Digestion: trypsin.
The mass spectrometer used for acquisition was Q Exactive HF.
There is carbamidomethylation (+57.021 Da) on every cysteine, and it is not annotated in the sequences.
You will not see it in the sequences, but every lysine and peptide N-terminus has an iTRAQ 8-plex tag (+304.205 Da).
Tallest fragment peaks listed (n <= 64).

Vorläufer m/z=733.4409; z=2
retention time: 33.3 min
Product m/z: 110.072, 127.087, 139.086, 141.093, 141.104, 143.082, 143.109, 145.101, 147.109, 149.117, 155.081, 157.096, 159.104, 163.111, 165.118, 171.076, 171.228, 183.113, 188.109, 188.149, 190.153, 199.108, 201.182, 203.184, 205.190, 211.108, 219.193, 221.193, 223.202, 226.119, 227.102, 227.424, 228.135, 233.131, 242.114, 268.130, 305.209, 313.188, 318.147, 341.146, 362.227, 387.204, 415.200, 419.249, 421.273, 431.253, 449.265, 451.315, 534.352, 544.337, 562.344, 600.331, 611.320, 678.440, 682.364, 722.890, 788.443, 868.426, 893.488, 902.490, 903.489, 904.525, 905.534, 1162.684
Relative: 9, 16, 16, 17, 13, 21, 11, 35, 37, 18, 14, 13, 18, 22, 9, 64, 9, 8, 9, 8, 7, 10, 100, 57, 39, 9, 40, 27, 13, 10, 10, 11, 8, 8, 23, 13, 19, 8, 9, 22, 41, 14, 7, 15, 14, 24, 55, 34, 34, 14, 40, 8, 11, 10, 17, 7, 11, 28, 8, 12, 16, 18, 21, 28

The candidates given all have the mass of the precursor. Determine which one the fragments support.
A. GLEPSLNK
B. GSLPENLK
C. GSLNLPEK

Candidate B: GSLPENLK. The b and y ion matches total 4 for A, 8 for B and 5 for C.

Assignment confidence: probable
Interpreted peaks: 449.27 [b_2+]; 362.23 [b_1+]; 562.34 [b_3+]; 451.32 [y_1+]; 534.35 [a_3+]; 431.25 [b_2-H2O+]; 341.15 [int. PEN]; 305.21 [cleaved tag]; 904.53 [y_5+]; 421.27 [a_2+]; 544.34 [b_3-H2O+]; 902.49 [b_6+]; 788.44 [b_5+]; 678.44 [y_3+]